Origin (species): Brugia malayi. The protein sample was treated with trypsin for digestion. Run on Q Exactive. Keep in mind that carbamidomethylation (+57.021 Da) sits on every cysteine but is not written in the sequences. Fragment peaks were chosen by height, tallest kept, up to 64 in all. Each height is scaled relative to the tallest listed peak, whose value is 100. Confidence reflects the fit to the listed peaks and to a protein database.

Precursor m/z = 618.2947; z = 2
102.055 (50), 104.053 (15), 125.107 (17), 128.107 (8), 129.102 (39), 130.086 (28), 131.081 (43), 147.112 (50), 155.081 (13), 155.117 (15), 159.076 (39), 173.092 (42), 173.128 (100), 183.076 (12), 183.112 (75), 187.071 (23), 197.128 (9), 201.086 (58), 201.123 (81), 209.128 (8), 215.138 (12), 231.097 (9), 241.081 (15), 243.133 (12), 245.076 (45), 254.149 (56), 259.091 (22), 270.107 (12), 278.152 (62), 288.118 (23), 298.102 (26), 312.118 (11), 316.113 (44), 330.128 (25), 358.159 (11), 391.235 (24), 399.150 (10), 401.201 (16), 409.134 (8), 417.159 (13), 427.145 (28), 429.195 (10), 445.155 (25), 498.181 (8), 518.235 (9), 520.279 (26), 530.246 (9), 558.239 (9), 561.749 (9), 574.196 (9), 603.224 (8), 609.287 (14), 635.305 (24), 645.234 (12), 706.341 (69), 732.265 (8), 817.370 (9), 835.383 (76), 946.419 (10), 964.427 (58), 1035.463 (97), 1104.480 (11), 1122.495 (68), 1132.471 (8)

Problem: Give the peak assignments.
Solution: 173.128 -> a2 | 1035.463 -> y9 | 201.123 -> b2 | 835.383 -> y7 | 183.112 -> b2-H2O | 706.341 -> y6 | 1122.495 -> y10 | 278.152 -> y2 | 201.086 -> AE internal | 964.427 -> y8 | 254.149 -> b3-H2O | 147.112 -> y1 | 102.055 -> imm. E | 245.076 -> DE internal | 316.113 -> EAD internal | 131.081 -> SA-CO internal | 173.092 -> AE-CO internal | 129.102 -> y1-H2O | 159.076 -> SA internal | 130.086 -> y1-NH3 | 520.279 -> y4 | 298.102 -> EAD-H2O internal | 445.155 -> EEAD internal | 330.128 -> AEE internal | 635.305 -> y5 | 391.235 -> y3 | 187.071 -> AD internal | 288.118 -> SAE internal | 259.091 -> EE internal | 401.201 -> b4 | 241.081 -> EE-H2O internal | 104.053 -> imm. M | 609.287 -> precursor-H2O++ | 417.159 -> SAEE internal | 183.076 -> AE-H2O internal | 270.107 -> SAE-H2O internal | 215.138 -> EI-CO internal | 243.133 -> EI internal | 1104.480 -> y10-H2O | 312.118 -> AEE-H2O internal | 358.159 -> DEI internal | 946.419 -> y8-H2O | 429.195 -> ADEI internal | 561.749 -> y10++ | 518.235 -> y9++ | 530.246 -> b5 | 231.097 -> EE-CO internal | 817.370 -> y7-H2O

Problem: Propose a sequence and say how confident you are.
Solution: LSAEEADEIMK
Match probability: 0.99

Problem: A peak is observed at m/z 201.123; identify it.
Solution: Ion b2 is the peak at m/z 201.123: the first 2 residues (LS), charge 1+.

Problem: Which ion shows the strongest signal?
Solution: You are looking at a2 at m/z 173.128, which corresponds to the first 2 residues (LS), charge 1+, minus CO.

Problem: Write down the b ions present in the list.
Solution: b2, b4 and b5.

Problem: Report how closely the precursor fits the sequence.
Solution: Calc. m/z 618.2948, error -0.2 ppm.